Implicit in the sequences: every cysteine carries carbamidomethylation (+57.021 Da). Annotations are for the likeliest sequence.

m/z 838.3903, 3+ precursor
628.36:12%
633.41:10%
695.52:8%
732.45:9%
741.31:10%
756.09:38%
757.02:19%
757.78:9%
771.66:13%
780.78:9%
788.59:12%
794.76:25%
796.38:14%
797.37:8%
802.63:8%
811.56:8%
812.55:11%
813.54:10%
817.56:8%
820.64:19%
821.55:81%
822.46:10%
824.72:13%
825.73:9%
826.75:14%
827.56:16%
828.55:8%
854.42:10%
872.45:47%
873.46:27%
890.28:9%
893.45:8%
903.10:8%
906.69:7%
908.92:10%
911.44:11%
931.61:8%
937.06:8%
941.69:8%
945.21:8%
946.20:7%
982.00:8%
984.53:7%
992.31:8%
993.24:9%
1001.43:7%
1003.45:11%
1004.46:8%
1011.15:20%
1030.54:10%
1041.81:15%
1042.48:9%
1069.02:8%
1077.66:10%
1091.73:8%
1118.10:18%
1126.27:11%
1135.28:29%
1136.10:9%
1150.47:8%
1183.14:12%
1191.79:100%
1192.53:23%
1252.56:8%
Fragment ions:
- y8, 872.45
- y9 +M, 1003.45
- b5, 633.41
- b6 +Y, 796.38
- b10, 1252.56
- b12^2 +EE, 756.09
- b13^2 +M, 821.55
- b16^2 +PMN, 992.31
- b18^2 +VA, 1077.66
- b19^2 +D, 1135.28
- b20^2 +L, 1191.79
- y8-18, 854.42
- b7-17, 893.45
- b6 13C, 797.37
- y8 13C, 873.46
- y9 13C, 1004.46
Candidate: DIEQFYNTQIEEMPMNVADLI [90%]
PTMs: none
Elemental formula: C110H169N25O38S2
Calculated mass: 2512.1502 Da
Precursor mass error: -0.4 ppm
Share of listed intensity explained: 44%
Cleavages seen: 9 of 20
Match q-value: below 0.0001
Stretches of unproven order: D1-F5, N7-I10, P14-N16, V17-A18

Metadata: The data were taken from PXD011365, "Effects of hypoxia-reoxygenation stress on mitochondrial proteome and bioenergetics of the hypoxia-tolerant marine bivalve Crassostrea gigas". Sample from Magallana gigas. Conditions of this sample: material: gill mitochondria; extract: phosphoprotein-enriched mitochondrial proteins. The proteins underwent trypsin digestion. Fragment masses are of low resolution, good to about 0.5 m/z.